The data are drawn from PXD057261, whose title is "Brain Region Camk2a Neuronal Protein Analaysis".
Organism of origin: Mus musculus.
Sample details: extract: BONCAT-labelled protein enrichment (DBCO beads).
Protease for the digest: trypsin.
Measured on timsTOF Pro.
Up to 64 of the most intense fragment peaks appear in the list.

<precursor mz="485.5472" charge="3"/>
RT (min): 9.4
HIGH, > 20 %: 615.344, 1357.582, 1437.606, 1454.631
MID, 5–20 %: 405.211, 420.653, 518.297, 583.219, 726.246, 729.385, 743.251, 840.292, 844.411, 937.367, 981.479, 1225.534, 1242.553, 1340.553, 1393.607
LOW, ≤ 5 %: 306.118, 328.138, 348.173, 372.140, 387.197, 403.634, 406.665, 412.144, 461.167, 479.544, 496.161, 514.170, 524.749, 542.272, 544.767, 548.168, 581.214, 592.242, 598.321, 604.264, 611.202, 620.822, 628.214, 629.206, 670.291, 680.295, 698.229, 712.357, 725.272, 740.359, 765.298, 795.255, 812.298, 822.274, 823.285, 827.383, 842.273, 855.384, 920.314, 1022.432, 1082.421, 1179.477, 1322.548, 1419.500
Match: PDC[Carbamidomethyl]THDNPLETR
ID confidence: 99%
Mods: carbamidomethylation on C3 | Theoretical neutral mass: 1453.6256 Da | Precursor mass error: -4.0 ppm | Matched intensity: 74% | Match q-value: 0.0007 | Source protein: Sodium/potassium-transporting ATPase subunit alpha-3 (Atp1a3, Q6PIC6) | Location: 219-230 | Specificity: one end was not made by the enzyme | Order not shown by the fragments: C3-T4, T11-R12
Peak annotations:
m/z 405.211: y3
m/z 518.297: y4
m/z 615.344: y5
m/z 729.385: y6
m/z 844.411: y7
m/z 981.479: y8
m/z 1242.553: y10
m/z 1357.582: y11
m/z 306.118: b5(2+)
m/z 726.246: b6
m/z 840.292: b7
m/z 420.653: b7(2+)
m/z 1179.477: b10
m/z 387.197: y3-H2O
m/z 598.321: y5-NH3
m/z 712.357: y6-NH3
m/z 827.383: y7-NH3
m/z 1225.534: y10-NH3
m/z 1340.553: y11-NH3
m/z 670.291: y11-H2O(2+)
m/z 822.274: b7-H2O
m/z 412.144: b7-NH3(2+)
m/z 920.314: b8-NH3
m/z 812.298: a7
m/z 479.544: prec-H2O(3+)
m/z 1454.631: prec
m/z 514.170: internal-DC[Carbamidomethyl]TH